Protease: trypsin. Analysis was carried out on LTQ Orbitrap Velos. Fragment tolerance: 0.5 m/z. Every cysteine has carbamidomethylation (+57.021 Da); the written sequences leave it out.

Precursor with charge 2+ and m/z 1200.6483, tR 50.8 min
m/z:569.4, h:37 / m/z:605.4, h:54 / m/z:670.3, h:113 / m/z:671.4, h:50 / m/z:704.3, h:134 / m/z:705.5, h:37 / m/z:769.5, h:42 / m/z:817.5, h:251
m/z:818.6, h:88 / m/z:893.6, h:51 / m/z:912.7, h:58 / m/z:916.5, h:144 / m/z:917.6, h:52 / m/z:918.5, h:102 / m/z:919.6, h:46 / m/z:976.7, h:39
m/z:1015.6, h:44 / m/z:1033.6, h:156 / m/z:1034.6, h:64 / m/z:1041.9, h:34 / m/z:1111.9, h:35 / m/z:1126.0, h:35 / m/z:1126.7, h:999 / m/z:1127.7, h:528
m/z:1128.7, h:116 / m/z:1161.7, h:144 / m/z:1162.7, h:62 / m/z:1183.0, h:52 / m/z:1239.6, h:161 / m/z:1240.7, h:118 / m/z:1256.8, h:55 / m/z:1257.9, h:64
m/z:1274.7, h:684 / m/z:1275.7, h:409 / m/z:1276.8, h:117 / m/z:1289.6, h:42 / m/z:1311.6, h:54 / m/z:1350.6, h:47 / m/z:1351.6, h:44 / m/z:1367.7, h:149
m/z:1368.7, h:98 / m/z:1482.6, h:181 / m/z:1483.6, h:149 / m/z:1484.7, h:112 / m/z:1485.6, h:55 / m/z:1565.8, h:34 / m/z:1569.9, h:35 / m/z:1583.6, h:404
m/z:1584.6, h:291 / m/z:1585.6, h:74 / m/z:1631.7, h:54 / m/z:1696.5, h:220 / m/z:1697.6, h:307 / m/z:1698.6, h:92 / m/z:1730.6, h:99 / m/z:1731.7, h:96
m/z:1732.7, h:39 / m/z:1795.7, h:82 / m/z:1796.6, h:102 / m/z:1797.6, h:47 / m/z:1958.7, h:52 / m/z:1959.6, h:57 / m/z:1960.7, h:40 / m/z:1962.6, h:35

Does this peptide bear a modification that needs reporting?
Negative.

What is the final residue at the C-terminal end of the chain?
K, lysine.

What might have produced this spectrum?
{"VKDVYVITDQIPIFVTMYQK": "99%"}

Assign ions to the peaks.
569.4 (y4) | 605.4 (b5) | 670.3 (y5) | 671.4 (y5 isotope) | 704.3 (b6) | 705.5 (b6 isotope) | 769.5 (y6) | 817.5 (b7) | 818.6 (b7 isotope) | 916.5 (y7) | 917.6 (y7 isotope) | 918.5 (b8) | 919.6 (b8 isotope) | 1015.6 (b9-H2O) | 1033.6 (b9) | 1034.6 (b9 isotope) | 1126.7 (y9) | 1127.7 (y9 isotope) | 1161.7 (b10) | 1162.7 (b10 isotope) | 1239.6 (y10) | 1240.7 (y10 isotope) | 1256.8 (b11-H2O) | 1274.7 (b11) | 1275.7 (b11 isotope) | 1350.6 (y11-NH3) | 1351.6 (y11-NH3 isotope) | 1367.7 (y11) | 1368.7 (y11 isotope) | 1482.6 (y12) | 1483.6 (y12 isotope) | 1565.8 (y13-H2O) | 1583.6 (y13) | 1584.6 (y13 isotope) | 1631.7 (b14) | 1795.7 (y15) | 1796.6 (y15 isotope)

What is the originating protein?
Transmembrane glycoprotein NMB (Gpnmb, Q6P7C7), residues 226 to 245.

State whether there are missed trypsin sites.
Cleavage was missed after K2, for a total of 1.

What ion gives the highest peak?
Ion y9 is the peak at m/z 1126.7: the last 9 residues (PIFVTMYQK), charge 1+.

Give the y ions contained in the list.
y4, y5, y6, y7, y9, y10, y11, y12, y13 and y15.